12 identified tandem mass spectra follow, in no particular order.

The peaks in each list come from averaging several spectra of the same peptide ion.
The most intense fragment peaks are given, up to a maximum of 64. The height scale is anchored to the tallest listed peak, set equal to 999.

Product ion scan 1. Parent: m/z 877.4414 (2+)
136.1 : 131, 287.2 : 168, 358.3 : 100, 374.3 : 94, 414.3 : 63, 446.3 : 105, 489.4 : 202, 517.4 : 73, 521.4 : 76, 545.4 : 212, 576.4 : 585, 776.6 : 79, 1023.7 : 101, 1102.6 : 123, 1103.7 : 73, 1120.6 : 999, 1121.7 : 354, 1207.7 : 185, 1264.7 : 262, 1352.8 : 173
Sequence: AIFASGSPFSNVSLGN[+0.9840]GK (prob. 0.90)
Cleavages seen: 6 of 17
Fragment assignments: 358.3 is y4-H2O; 489.4 is y5; 576.4 is y6; 776.6 is y16-H2O++; 1023.7 is y10; 1102.6 is y11-H2O; 1120.6 is y11; 1121.7 is y11 M+1; 1207.7 is y12; 1264.7 is y13

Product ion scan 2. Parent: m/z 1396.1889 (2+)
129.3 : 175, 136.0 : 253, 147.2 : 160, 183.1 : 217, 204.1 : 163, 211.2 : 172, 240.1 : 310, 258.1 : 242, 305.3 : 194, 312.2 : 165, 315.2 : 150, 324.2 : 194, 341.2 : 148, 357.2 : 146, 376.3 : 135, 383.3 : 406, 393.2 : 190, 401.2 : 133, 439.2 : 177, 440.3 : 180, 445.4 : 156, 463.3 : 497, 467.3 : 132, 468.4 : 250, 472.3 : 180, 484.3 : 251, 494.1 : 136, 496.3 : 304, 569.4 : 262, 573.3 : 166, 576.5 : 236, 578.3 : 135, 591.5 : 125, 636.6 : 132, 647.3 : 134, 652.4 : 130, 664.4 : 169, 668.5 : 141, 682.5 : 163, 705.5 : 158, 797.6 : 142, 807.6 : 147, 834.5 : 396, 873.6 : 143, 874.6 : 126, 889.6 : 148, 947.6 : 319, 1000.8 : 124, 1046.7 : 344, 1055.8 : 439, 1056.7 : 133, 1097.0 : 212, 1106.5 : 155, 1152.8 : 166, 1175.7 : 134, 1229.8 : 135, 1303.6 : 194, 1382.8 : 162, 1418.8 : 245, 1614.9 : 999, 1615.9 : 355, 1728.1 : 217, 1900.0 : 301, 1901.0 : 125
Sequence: ASVYC[+57.0215]TPIGDLPVDQEVIEELSATGK (prob. 0.99)
Cleavages seen: 17 of 25
Fragment assignments: 129.3 is y1-H2O; 147.2 is y1; 204.1 is y2; 240.1 is b3-H2O; 258.1 is b3; 305.3 is y3; 376.3 is y4; 393.2 is a4; 445.4 is y5-H2O; 463.3 is y5; 576.5 is y6; 664.4 is b6-H2O; 682.5 is b6; 705.5 is y7; 834.5 is y8; 947.6 is y9; 1046.7 is y10; 1055.8 is y20++; 1175.7 is y11; 1418.8 is y13; 1614.9 is y15; 1615.9 is y15 M+1; 1728.1 is y16; 1900.0 is y18; 1901.0 is y18 M+1

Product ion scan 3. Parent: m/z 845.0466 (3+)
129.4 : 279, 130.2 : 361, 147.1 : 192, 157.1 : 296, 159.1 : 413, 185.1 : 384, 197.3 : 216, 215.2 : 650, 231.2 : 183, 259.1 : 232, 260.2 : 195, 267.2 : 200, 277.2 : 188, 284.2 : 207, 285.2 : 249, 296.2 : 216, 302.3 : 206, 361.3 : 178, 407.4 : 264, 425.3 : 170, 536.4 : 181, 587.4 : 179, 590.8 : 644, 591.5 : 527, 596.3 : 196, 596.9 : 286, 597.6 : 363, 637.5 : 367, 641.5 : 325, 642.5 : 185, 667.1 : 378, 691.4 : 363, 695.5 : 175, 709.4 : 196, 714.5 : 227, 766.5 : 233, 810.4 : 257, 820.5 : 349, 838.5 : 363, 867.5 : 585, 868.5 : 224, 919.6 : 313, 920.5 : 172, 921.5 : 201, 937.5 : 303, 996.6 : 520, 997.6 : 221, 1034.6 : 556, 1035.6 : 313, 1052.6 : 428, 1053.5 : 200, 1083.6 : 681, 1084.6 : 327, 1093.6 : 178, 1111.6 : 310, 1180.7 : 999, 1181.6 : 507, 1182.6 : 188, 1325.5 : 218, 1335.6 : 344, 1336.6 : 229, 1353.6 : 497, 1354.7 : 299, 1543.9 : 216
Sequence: EIAEEHEVDWDPSETETEFLK (prob. 0.99)
Cleavages seen: 14 of 20
Fragment assignments: 147.1 is y1; 159.1 is imm W; 215.2 is a2; 260.2 is y2; 296.2 is b3-H2O; 407.4 is y3; 425.3 is b4-H2O; 536.4 is y4; 590.8 is y10++; 637.5 is y5; 691.4 is b6-H2O; 709.4 is b6; 766.5 is y6; 820.5 is b7-H2O; 838.5 is b7; 867.5 is y7; 868.5 is y7 M+1; 919.6 is b8-H2O; 920.5 is b8-H2O M+1; 937.5 is b8; 996.6 is y8; 997.6 is y8 M+1; 1052.6 is b9; 1053.5 is b9 M+1; 1083.6 is y9; 1084.6 is y9 M+1; 1180.7 is y10; 1181.6 is y10 M+1; 1335.6 is b11-H2O; 1336.6 is b11-H2O M+1; 1353.6 is b11; 1354.7 is b11 M+1

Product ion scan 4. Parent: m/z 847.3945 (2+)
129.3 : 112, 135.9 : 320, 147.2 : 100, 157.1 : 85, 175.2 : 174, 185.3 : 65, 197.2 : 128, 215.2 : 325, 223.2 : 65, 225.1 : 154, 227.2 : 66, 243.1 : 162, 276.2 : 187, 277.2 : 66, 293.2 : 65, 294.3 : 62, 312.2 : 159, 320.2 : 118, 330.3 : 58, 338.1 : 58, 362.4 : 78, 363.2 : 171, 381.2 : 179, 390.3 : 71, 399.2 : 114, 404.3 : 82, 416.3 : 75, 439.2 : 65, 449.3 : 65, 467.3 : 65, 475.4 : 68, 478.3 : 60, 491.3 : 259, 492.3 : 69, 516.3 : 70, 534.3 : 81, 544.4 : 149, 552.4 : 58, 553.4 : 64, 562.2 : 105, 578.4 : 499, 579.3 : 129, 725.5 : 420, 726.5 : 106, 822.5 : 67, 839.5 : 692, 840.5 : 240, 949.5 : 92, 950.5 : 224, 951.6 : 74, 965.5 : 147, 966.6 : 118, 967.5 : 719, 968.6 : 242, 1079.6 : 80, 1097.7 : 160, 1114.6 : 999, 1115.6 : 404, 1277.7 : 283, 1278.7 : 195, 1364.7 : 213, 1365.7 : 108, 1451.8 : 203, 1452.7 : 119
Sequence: ELSSYFQNFSSQTR (prob. 0.99)
Cleavages seen: 12 of 13
Fragment assignments: 157.1 is y1-H2O; 175.2 is y1; 215.2 is a2; 225.1 is b2-H2O; 243.1 is b2; 276.2 is y2; 312.2 is b3-H2O; 330.3 is b3; 399.2 is b4-H2O; 404.3 is y3; 475.4 is y8-H2O++; 491.3 is y4; 492.3 is y4 M+1; 552.4 is a5; 562.2 is b5-H2O; 578.4 is y5; 579.3 is y5 M+1; 725.5 is y6; 726.5 is y6 M+1; 822.5 is y7-NH3; 839.5 is y7; 840.5 is y7 M+1; 949.5 is y8-H2O; 950.5 is y8-NH3; 967.5 is y8; 968.6 is y8 M+1; 1114.6 is y9; 1115.6 is y9 M+1; 1277.7 is y10; 1278.7 is y10 M+1; 1364.7 is y11; 1365.7 is y11 M+1; 1451.8 is y12; 1452.7 is y12 M+1

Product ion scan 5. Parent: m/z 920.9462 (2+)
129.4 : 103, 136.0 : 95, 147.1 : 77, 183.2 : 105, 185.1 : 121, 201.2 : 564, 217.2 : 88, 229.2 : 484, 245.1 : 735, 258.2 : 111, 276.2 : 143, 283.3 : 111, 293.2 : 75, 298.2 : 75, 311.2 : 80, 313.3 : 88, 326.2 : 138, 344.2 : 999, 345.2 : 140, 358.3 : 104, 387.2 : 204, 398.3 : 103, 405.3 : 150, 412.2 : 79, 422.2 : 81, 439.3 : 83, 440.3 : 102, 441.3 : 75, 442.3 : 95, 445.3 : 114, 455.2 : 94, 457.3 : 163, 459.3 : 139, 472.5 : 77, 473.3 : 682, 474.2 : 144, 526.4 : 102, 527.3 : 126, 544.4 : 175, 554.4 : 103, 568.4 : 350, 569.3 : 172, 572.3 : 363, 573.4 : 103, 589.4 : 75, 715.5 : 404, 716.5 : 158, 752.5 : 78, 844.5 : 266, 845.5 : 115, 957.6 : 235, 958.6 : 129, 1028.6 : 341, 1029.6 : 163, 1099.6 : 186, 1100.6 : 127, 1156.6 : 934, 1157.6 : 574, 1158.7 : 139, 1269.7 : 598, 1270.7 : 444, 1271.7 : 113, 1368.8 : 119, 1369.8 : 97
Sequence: DLDEVIGAALEFYEEK (prob. 0.99)
Cleavages seen: 14 of 15
Fragment assignments: 136.0 is imm Y; 147.1 is y1; 201.2 is a2; 229.2 is b2; 258.2 is y2-H2O; 276.2 is y2; 326.2 is b3-H2O; 344.2 is b3; 387.2 is y3-H2O; 405.3 is y3; 445.3 is a4; 455.2 is b4-H2O; 473.3 is b4; 474.2 is b4 M+1; 544.4 is a5; 554.4 is b5-H2O; 568.4 is y4; 569.3 is y4 M+1; 572.3 is b5; 573.4 is b5 M+1; 715.5 is y5; 716.5 is y5 M+1; 844.5 is y6; 845.5 is y6 M+1; 957.6 is y7; 958.6 is y7 M+1; 1028.6 is y8; 1029.6 is y8 M+1; 1099.6 is y9; 1100.6 is y9 M+1; 1156.6 is y10; 1157.6 is y10 M+1; 1269.7 is y11; 1270.7 is y11 M+1; 1368.8 is y12; 1369.8 is y12 M+1

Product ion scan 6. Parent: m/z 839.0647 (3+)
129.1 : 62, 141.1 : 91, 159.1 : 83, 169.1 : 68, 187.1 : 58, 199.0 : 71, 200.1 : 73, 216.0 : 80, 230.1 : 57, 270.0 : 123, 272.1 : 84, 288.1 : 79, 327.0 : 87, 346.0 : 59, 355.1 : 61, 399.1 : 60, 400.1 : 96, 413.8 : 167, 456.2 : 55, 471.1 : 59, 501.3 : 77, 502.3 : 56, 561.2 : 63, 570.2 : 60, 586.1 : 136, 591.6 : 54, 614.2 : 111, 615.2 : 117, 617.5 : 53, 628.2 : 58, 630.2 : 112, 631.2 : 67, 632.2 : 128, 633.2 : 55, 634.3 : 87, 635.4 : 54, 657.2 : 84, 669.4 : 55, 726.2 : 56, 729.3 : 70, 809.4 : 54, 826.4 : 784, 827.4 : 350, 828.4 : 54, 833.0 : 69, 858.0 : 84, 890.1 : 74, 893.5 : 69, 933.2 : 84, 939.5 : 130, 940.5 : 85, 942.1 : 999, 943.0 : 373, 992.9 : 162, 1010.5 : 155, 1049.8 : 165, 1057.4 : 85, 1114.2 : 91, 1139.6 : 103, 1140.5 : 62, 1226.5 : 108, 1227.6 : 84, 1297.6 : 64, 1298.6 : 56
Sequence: ASEEN[+0.9840]TPASGSGEASEALPVETKPR (prob. 0.99)
Cleavages seen: 17 of 24
Fragment assignments: 141.1 is b2-H2O; 159.1 is b2; 270.0 is b3-H2O; 272.1 is y2; 288.1 is b3; 399.1 is b4-H2O; 400.1 is y3; 413.8 is y7++; 501.3 is y4; 570.2 is y10++; 615.2 is b6-H2O; 630.2 is y5; 729.3 is y6; 809.4 is y7-NH3; 826.4 is y7; 827.4 is y7 M+1; 858.0 is y17++; 893.5 is y18++; 939.5 is y8; 940.5 is y8 M+1; 942.1 is y19++; 992.9 is y20++; 1010.5 is y9; 1139.6 is y10; 1140.5 is y10 M+1; 1226.5 is y11; 1227.6 is y11 M+1; 1297.6 is y12; 1298.6 is y12 M+1

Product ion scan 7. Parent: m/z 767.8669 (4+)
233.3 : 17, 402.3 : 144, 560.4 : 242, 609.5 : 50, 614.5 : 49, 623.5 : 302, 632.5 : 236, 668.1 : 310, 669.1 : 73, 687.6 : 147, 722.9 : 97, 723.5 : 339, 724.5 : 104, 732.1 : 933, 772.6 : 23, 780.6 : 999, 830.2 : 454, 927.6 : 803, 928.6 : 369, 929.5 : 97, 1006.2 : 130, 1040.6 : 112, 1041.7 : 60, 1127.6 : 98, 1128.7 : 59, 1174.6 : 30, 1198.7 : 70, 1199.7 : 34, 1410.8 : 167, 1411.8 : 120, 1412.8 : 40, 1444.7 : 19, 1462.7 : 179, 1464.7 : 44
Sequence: DQDGHGTHTAATAAGAPVPDASLFGYASGVAR (prob. 0.90)
Cleavages seen: 11 of 31
Fragment assignments: 402.3 is y4; 560.4 is y6; 623.5 is b13-H2O++; 632.5 is b13++; 668.1 is b14++; 722.9 is b16-H2O++; 723.5 is y7; 724.5 is y7 M+1; 732.1 is b16++; 780.6 is y8 or b17++; 830.2 is b18++; 927.6 is y9; 928.6 is y9 M+1; 1006.2 is b22-H2O++; 1040.6 is y10; 1041.7 is y10 M+1; 1127.6 is y11; 1128.7 is y11 M+1; 1174.6 is b12-H2O; 1198.7 is y12; 1199.7 is y12 M+1; 1410.8 is y14; 1411.8 is y14 M+1; 1444.7 is b16-H2O; 1462.7 is b16

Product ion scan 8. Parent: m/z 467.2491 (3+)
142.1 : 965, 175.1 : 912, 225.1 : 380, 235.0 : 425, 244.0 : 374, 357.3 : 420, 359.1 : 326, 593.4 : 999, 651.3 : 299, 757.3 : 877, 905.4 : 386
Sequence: DVPALFHSTGISR (prob. 0.90)
Cleavages seen: 3 of 12
Fragment assignments: 175.1 is y1; 593.4 is y11++; 757.3 is y7

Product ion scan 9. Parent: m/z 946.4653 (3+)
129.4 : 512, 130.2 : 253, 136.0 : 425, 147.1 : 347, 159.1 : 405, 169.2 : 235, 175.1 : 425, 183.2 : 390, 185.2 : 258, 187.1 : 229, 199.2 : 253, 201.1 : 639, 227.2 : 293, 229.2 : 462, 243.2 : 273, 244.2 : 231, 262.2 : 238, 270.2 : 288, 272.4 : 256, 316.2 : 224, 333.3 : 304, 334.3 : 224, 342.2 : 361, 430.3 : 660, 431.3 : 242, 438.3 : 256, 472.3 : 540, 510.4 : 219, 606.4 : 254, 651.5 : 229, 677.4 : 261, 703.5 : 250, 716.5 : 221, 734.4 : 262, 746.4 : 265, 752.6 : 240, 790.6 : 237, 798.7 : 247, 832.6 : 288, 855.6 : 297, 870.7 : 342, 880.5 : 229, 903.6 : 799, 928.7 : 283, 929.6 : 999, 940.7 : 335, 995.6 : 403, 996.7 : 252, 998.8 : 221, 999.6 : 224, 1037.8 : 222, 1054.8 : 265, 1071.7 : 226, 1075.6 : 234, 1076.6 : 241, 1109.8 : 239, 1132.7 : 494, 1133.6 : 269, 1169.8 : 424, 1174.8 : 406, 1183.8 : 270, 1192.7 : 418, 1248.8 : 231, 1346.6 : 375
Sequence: EVLLEEQHDVWITLHDC[+57.0215]FTPLDK (prob. 0.99)
Cleavages seen: 10 of 22
Fragment assignments: 147.1 is y1; 159.1 is imm W; 201.1 is a2; 229.2 is b2; 262.2 is y2; 342.2 is b3; 472.3 is y4; 746.4 is b12++ or y18-H2O+++; 870.7 is y21+++; 880.5 is y7; 903.6 is y22+++; 940.7 is precursor-H2O+++; 995.6 is y8; 996.7 is y8 M+1; 1075.6 is b9-H2O; 1076.6 is b9-NH3; 1132.7 is y9; 1133.6 is y9 M+1; 1174.8 is b19-H2O++; 1183.8 is b19++; 1248.8 is y20++; 1346.6 is y11

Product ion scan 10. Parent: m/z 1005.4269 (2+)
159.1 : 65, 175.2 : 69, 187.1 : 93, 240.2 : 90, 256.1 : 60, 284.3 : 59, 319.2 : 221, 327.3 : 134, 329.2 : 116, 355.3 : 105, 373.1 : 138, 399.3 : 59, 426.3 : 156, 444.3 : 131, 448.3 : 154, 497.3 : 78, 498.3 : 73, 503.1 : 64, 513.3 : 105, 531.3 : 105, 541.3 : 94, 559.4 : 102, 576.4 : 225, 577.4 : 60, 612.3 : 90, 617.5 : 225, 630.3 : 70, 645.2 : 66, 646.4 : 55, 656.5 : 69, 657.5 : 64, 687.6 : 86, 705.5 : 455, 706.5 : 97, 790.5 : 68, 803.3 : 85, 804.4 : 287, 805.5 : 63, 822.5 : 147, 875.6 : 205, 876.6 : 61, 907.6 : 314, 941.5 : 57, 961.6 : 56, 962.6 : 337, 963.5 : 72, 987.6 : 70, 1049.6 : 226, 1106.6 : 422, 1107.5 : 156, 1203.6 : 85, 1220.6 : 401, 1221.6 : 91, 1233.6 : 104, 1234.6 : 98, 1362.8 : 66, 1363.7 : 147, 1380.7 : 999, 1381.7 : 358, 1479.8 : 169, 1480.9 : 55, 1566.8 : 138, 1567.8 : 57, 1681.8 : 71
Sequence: ADAADSVC[+57.0215]NGSSAVEQEGSR (prob. 0.99)
Cleavages seen: 16 of 19
Fragment assignments: 159.1 is a2; 175.2 is y1; 187.1 is b2; 240.2 is b3-H2O; 319.2 is y3; 329.2 is b4; 426.3 is b5-H2O; 444.3 is b5; 448.3 is y4; 513.3 is b6-H2O; 531.3 is b6; 559.4 is y5-NH3; 576.4 is y5; 577.4 is y5 M+1; 612.3 is b7-H2O; 630.3 is b7; 705.5 is y6; 706.5 is y6 M+1; 790.5 is b8; 804.4 is y7; 805.5 is y7 M+1; 875.6 is y8; 876.6 is y8 M+1; 962.6 is y9; 963.5 is y9 M+1; 1049.6 is y10; 1106.6 is y11; 1107.5 is y11 M+1; 1203.6 is y12-NH3; 1220.6 is y12; 1221.6 is y12 M+1; 1362.8 is y13-H2O; 1363.7 is y13-NH3; 1380.7 is y13; 1381.7 is y13 M+1; 1479.8 is y14; 1480.9 is y14 M+1; 1566.8 is y15; 1567.8 is y15 M+1; 1681.8 is y16

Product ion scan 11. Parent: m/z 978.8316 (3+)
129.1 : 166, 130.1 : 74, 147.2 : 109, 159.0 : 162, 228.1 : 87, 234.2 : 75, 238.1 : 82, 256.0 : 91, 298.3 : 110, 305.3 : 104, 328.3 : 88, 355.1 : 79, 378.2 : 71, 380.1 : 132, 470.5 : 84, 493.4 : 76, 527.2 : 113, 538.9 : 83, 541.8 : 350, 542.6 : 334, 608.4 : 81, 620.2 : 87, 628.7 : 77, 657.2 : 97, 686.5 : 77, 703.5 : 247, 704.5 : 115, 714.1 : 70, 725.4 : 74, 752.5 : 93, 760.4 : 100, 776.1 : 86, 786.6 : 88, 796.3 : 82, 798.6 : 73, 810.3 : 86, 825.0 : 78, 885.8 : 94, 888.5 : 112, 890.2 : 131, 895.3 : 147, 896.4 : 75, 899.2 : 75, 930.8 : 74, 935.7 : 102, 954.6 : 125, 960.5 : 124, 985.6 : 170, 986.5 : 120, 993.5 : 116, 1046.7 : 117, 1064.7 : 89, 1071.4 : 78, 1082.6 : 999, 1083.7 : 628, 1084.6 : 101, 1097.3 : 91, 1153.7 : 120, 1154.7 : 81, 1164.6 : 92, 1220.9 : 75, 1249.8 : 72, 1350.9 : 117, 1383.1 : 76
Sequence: ASSDGKPLPTPASVGGGGSGTAPPGQPTTVASK (prob. 0.90)
Cleavages seen: 10 of 32
Fragment assignments: 129.1 is y1-H2O; 147.2 is y1; 159.0 is b2; 228.1 is b3-H2O; 234.2 is y2; 305.3 is y3; 493.4 is y10++; 541.8 is y11++; 686.5 is y7-NH3; 703.5 is y7; 704.5 is y7 M+1; 888.5 is y9; 954.6 is b10; 985.6 is y10; 986.5 is y10 M+1; 1064.7 is y11-H2O; 1082.6 is y11; 1083.7 is y11 M+1; 1153.7 is y12; 1154.7 is y12 M+1

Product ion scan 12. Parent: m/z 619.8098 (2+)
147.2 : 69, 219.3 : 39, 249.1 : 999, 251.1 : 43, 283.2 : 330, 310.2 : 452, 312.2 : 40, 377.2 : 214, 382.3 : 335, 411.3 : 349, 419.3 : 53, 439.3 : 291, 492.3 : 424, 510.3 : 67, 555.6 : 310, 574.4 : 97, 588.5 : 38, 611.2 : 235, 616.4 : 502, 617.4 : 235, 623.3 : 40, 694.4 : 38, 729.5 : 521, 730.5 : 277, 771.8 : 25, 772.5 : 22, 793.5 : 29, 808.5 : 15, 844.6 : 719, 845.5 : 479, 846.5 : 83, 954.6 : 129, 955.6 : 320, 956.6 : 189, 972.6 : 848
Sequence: EHQDLALDAAR (prob. 0.99)
Cleavages seen: 6 of 10
Fragment assignments: 249.1 is b2-H2O; 312.2 is b5++; 377.2 is b3-H2O; 492.3 is b4-H2O; 510.3 is b4; 555.6 is y10++; 611.2 is precursor-H2O++; 616.4 is y6; 617.4 is y6 M+1; 623.3 is b5; 694.4 is b6; 729.5 is y7; 730.5 is y7 M+1; 844.6 is y8; 845.5 is y8 M+1; 954.6 is y9-H2O; 955.6 is y9-NH3; 956.6 is y9-NH3 M+1; 972.6 is y9

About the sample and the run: Organism of origin: Zea mays. Note that fragmentation was by HCD. The fragment scans are low resolution (about ±0.5 m/z).